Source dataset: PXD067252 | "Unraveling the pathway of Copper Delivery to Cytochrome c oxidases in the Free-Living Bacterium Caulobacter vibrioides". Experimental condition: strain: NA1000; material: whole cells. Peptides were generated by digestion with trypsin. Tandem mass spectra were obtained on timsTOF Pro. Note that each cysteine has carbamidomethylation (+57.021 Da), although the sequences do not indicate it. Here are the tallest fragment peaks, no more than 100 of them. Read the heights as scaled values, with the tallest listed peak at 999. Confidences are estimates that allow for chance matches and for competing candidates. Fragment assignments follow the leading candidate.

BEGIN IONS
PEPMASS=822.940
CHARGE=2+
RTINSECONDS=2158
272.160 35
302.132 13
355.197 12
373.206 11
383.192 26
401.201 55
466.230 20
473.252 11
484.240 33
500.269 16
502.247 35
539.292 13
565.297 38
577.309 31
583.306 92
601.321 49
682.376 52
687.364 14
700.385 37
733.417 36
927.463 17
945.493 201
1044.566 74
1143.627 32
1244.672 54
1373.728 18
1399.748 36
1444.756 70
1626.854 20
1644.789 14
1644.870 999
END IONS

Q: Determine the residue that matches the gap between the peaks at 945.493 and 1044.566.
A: Difference 99.073, in line with valine (V) (residue mass 99.068).

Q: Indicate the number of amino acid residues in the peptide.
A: The peptide is 14 residues long.

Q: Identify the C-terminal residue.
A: It is lysine (K).

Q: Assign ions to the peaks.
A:
- b3, 272.16
- int AET, 302.13
- a4, 373.21
- b4-H2O, 383.19
- b4, 401.20
- y7 2+, 473.25
- b5-H2O, 484.24
- b5, 502.25
- y4, 577.31
- b11 2+, 583.31
- b6, 601.32
- b7-H2O, 682.38
- y11 2+, 687.36
- b7, 700.39
- y5, 733.42
- y7, 945.49
- y8, 1044.57
- y9, 1143.63
- y10, 1244.67
- y11, 1373.73
- y12, 1444.76
- parent, 1644.87

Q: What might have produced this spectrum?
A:
#1 TVAETVVPDRPFWK (confidence 99%)

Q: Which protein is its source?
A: Carbonic anhydrase (CCNA_03684, A0A0H3CC78), residues 203 to 216.

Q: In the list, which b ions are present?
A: b3, b4, b5, b6, b7 and b11.

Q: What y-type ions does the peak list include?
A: y4, y5, y7, y8, y9, y10, y11 and y12.